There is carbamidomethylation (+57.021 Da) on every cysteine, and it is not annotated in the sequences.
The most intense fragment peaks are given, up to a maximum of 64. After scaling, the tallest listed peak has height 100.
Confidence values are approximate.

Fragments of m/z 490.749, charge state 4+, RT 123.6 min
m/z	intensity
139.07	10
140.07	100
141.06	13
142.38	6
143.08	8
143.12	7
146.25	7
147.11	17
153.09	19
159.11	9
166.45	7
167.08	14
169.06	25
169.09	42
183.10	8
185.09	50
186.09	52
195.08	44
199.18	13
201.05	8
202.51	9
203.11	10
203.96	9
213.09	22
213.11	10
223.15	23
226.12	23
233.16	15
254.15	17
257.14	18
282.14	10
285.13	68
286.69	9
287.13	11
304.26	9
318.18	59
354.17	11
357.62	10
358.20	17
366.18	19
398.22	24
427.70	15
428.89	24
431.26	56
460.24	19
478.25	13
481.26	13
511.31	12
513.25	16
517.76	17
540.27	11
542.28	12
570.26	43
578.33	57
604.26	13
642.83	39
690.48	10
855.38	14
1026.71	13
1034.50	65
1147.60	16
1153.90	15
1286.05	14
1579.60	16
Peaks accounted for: 147.11 (y1), 203.11 (a2), 213.09 (b2-H2O), 287.13 (int(TGQ)), 318.18 (y3), 358.20 (y6 2+), 366.18 (int(HID)), 398.22 (int(LFH)), 428.89 (y11 3+), 431.26 (y4), 460.24 (y8 2+), 517.76 (y9 2+), 578.33 (y5), 642.83 (y11 2+), 1034.50 (y9), 1147.60 (y10)
Hits:
* ETGQLFHIDFGHFLGNK	very high
Modified residues: none; Formula: C91H130N24O25; Explained intensity: 34%; Protein: PIK3CA_B_D (MEDL_61433, A0A8S3V4B9); Location: 945-961; Observed mass: 1958.967 Da

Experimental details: The sample originates from Mytilus edulis. The sample: material: digestive gland mitochondria; extract: phosphoprotein enrichment; treatment: normoxic control. The proteins underwent trypsin digestion. Instrument: Q Exactive.